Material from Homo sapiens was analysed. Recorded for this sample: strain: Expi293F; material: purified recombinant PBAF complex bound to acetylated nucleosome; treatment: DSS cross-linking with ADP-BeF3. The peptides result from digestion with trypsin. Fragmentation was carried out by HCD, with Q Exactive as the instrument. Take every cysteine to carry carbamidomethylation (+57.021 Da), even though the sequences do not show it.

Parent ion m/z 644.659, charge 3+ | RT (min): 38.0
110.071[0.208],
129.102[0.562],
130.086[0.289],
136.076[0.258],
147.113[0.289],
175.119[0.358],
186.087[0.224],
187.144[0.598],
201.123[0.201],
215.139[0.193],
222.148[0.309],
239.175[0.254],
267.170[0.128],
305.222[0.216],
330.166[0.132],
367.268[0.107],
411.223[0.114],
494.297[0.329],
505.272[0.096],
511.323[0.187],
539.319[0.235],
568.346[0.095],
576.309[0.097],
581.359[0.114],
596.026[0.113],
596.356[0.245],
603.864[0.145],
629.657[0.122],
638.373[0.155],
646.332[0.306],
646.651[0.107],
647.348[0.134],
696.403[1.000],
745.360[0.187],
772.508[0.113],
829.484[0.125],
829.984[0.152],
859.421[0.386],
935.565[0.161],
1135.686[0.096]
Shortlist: {"TLDITQQDTAKGDQLER": "70%"}
Explained peaks: y1 175.119 | a2 187.144 | b2 215.139 | b3 330.166 | y13^2 745.360 | y15^2 859.421